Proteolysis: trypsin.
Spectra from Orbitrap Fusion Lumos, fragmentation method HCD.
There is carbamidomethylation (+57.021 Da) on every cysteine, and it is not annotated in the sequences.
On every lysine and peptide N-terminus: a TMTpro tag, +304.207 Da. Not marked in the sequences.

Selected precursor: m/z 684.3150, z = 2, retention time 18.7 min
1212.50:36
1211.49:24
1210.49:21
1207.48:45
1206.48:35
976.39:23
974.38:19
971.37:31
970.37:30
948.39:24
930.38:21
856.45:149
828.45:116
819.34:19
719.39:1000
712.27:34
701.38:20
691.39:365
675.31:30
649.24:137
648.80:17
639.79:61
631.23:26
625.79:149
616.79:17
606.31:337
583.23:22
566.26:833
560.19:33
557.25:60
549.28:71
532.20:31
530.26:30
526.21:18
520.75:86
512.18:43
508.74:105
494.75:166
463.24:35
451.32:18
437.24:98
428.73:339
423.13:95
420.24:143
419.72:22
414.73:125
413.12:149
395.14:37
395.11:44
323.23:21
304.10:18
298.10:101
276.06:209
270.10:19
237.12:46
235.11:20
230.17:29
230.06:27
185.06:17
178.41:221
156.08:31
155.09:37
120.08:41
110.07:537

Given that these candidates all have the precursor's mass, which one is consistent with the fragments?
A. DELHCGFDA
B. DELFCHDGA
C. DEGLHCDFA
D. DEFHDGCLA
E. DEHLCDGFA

Best fit: C
How many b and y ions match? 6 for A, 5 for B, 14 for C, 5 for D and 7 for E.

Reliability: 99%
Fragment annotation:
| m/z | ion |
|---|---|
| 237.12 | y2 |
| 512.18 | y4 |
| 649.24 | y5 |
| 819.34 | y7 |
| 948.39 | y8 |
| 420.24 | b1 |
| 549.28 | b2 |
| 606.31 | b3 |
| 719.39 | b4 |
| 856.45 | b5 |
| 428.73 | b5^2 |
| 508.74 | b6^2 |
| 566.26 | b7^2 |
| 639.79 | b8^2 |
| 631.23 | y5-18 |
| 930.38 | y8-18 |
| 701.38 | b4-18 |
| 419.72 | b5-18^2 |
| 557.25 | b7-18^2 |
| 691.39 | a4 |
| 828.45 | a5 |
| 675.31 | prec-18^2 |
| 270.10 | int HC-28 |
| 276.06 | int CD |
| 298.10 | int HC |
| 413.12 | int HCD |
| 423.13 | int CDF |
| 526.21 | int LHCD |
| 560.19 | int HCDF |
| 110.07 | imm H |
| 120.08 | imm F |